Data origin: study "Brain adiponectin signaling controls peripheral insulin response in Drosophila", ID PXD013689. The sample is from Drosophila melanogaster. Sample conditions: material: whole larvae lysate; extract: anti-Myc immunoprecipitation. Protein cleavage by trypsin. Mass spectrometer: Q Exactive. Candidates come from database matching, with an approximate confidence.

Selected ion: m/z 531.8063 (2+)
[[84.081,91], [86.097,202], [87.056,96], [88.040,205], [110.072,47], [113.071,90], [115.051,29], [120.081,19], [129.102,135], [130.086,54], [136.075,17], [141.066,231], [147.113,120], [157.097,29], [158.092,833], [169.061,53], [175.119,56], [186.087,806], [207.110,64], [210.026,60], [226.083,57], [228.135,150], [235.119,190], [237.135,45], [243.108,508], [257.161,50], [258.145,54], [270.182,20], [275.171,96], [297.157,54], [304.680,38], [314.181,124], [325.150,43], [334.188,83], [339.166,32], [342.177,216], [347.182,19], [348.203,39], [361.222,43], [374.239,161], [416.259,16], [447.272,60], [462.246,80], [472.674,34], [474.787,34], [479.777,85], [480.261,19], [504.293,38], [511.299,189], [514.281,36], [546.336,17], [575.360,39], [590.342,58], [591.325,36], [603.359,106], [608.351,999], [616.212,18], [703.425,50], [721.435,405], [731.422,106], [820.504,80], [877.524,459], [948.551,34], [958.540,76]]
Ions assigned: 84.081: K-NH3 immonium, 86.097: L/I immonium, 87.056: a1, 110.072: H immonium, 129.102: y1-H2O, 130.086: y1-NH3, 147.113: y1, 157.097: int(GV), 158.092: a2, 169.061: b2-NH3, 186.087: b2, 226.083: b3-NH3, 228.135: int(VQ), 235.119: int(PH), 237.135: int(HV), 243.108: b3, 257.161: y2-H2O, 258.145: y2-NH3, 270.182: int(GVL), 275.171: y2, 304.680: y5++, 314.181: a4, 325.150: b4-NH3, 334.188: int(PHV), 342.177: b4, 348.203: int(LPH), 361.222: y6++, 374.239: y3, 447.272: int(VLPH), 462.246: int(PHVQ), 474.787: y9++, 511.299: y4, 591.325: y5-NH3, 608.351: y5, 721.435: y6, 820.504: y7, 877.524: y8
Best candidate: NAGVLPHVQK, probability 99%
Formula: C47H79N15O13; Mass error: -0.1 ppm; Intensity explained: 81%; Backbone bonds with an ion: 9 of 9; From protein: AT01533p (Tmem214, Q9VKM7)